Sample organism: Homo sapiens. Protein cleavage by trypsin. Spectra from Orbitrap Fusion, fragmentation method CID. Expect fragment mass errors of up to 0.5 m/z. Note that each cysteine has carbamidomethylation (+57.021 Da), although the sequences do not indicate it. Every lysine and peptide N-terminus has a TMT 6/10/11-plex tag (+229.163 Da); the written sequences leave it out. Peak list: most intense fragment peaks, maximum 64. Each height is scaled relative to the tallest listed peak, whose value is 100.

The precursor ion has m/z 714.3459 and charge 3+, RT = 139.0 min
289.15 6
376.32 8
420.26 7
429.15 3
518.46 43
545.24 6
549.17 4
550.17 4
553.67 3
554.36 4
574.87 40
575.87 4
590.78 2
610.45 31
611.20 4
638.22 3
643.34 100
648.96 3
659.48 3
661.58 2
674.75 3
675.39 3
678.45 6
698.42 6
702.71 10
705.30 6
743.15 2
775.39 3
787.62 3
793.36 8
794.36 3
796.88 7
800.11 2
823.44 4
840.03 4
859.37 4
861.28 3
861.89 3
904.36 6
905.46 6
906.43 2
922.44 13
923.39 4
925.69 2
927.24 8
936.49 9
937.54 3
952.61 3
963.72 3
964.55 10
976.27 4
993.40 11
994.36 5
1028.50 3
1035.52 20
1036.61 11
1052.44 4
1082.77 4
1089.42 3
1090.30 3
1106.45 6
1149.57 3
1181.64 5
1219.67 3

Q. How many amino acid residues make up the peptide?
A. The peptide is 16 residues long.

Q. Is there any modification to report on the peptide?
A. No, there is none to report.

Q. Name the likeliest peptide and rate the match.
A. LSDYDLVLAEDEEMNR - 0.99

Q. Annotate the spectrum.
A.
289.15 → y2
420.26 → y3
518.46 → b7 2+
549.17 → y4
574.87 → b8 2+
610.45 → b9 2+
775.39 → y6-H2O
793.36 → y6
794.36 → y6 M+1
796.88 → b12 2+
823.44 → b5
904.36 → y7-H2O
922.44 → y7
923.39 → y7 M+1
927.24 → b14 2+
936.49 → b6
937.54 → b6 M+1
993.40 → y8
994.36 → y8 M+1
1035.52 → b7
1036.61 → b7 M+1
1106.45 → y9
1219.67 → b9